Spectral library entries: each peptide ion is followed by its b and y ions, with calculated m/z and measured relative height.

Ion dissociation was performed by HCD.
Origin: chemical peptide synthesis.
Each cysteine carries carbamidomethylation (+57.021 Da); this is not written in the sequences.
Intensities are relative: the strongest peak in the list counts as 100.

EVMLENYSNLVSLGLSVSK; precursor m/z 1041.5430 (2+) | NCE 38
	1480.801 7 = y14
	1366.758 7 = y13
	1203.694 19 = y12
	1116.662 9 = y11
	1002.619 11 = y10
	889.535 24 = y9
	879.392 2 = b7
	790.467 71 = y8
	703.435 26 = y7
	602.285 3 = b5
	590.351 60 = y6
	533.329 13 = y5
	473.243 7 = b4
	420.245 42 = y4
	360.159 42 = b3
	333.213 14 = y3
	234.145 41 = y2
	229.118 100 = b2
	147.113 12 = y1

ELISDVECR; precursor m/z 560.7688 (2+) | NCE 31
	878.404 46 = y7
	765.320 100 = y6
	678.288 28 = y5
	563.261 28 = y4
	464.192 16 = y3
	439.705 2 = y7++
	356.218 1 = b3
	335.150 12 = y2
	243.134 31 = b2
	175.119 4 = y1

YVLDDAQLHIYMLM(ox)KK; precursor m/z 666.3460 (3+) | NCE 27
	1079.574 3 = y8
	942.515 1 = y7
	917.484 8 = y15++
	867.950 100 = y14++
	829.431 2 = y6
	811.407 23 = y13++
	753.894 10 = y12++
	696.381 6 = y11++
	666.368 24 = y5
	660.862 1 = y10++
	596.833 1 = y9++
	275.208 1 = y2
	263.139 20 = b2
	147.113 3 = y1

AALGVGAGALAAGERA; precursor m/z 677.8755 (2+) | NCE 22
	1212.670 2 = y14
	1099.585 16 = y13
	1042.564 9 = y12
	943.496 100 = y11
	886.474 17 = y10
	852.494 12 = b11
	815.437 46 = y9
	781.457 13 = b10
	758.416 11 = y8
	687.378 22 = y7
	668.373 16 = b9
	642.357 4 = y15++
	633.352 35 = b15++
	606.838 46 = y14++
	597.336 10 = b8
	574.294 31 = y6
	550.296 19 = y13++
	540.314 21 = b7
	521.786 6 = y12++
	503.257 34 = y5
	472.251 2 = y11++
	469.277 11 = b6
	412.255 47 = b5
	313.187 27 = b4
	256.166 9 = b3
	143.081 4 = b2

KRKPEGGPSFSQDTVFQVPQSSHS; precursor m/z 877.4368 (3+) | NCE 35
	1171.622 4 = b11
	1084.590 6 = b10
	1016.480 16 = y9
	945.479 11 = b17++
	937.521 5 = b9
	881.450 15 = b16++
	869.411 8 = y8
	807.915 17 = b15++
	758.381 13 = b14++
	753.437 8 = b7
	741.353 21 = y7
	707.857 20 = b13++
	696.415 8 = b6
	650.344 8 = b12++
	642.284 100 = y6
	639.394 4 = b5
	586.315 7 = b11++
	545.231 5 = y5
	542.799 11 = b10++
	469.264 7 = b9++
	425.748 4 = b8++
	417.173 20 = y4
	413.298 6 = b3
	330.141 11 = y3
	321.646 7 = y6++
	243.109 27 = y2

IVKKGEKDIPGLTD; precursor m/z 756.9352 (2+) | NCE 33
	1300.711 7 = y12
	1278.778 11 = b12
	1172.616 16 = y11
	1165.694 6 = b11
	1044.521 16 = y10
	1011.620 59 = b9
	898.536 15 = b8
	858.457 4 = y8
	783.509 3 = b7
	700.393 4 = y13++
	690.417 20 = b13++
	655.414 5 = b6
	650.859 29 = y12++
	639.893 45 = b12++
	615.335 7 = y6
	586.812 4 = y11++
	583.351 30 = b11++
	554.840 6 = b10++
	506.314 5 = b9++
	502.251 100 = y5
	469.350 6 = b4
	405.198 2 = y4
	348.177 3 = y3
	235.092 36 = y2
	213.160 14 = b2

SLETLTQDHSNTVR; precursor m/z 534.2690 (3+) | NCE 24
	828.396 2 = y7
	757.384 1 = y13++
	713.369 2 = y6
	700.842 100 = y12++
	636.321 44 = y11++
	585.797 14 = y10++
	576.310 2 = y5
	529.255 23 = y9++
	478.731 3 = y8++
	431.214 2 = b4
	414.702 2 = y7++
	330.166 5 = b3
	201.123 27 = b2
	175.119 1 = y1

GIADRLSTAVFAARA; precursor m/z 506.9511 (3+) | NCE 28
	984.547 19 = b10
	885.479 43 = b9
	814.442 12 = b8
	806.452 2 = y8
	715.399 4 = b14++
	713.394 4 = b7
	705.404 7 = y7
	674.870 100 = y13++
	639.352 10 = y12++
	634.367 24 = y6
	626.362 3 = b6
	581.838 3 = y11++
	535.299 95 = y5
	513.278 2 = b5
	492.777 3 = b10++
	443.243 9 = b9++
	407.725 2 = b8++
	388.230 43 = y4
	317.687 6 = y6++
	317.193 18 = y3
	268.153 19 = y5++
	246.156 2 = y2
	242.150 4 = b3
	171.113 11 = b2

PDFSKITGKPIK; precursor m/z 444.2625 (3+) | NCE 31
	974.531 5 = b9
	971.625 5 = y9
	884.593 5 = y8
	846.436 1 = b8
	789.414 3 = b7
	756.498 29 = y7
	688.366 6 = b6
	643.414 100 = y6
	617.364 86 = y11++
	592.837 6 = b11++
	575.282 32 = b5
	559.850 49 = y10++
	542.366 37 = y5
	536.295 8 = b10++
	487.769 12 = b9++
	486.316 24 = y9++
	485.345 7 = y4
	447.187 29 = b4
	442.800 17 = y8++
	395.211 5 = b7++
	378.753 11 = y7++
	360.155 32 = b3
	357.250 96 = y3
	344.687 20 = b6++
	322.211 21 = y6++
	288.145 7 = b5++
	271.687 2 = y5++
	260.197 9 = y2
	213.087 81 = b2
	147.113 58 = y1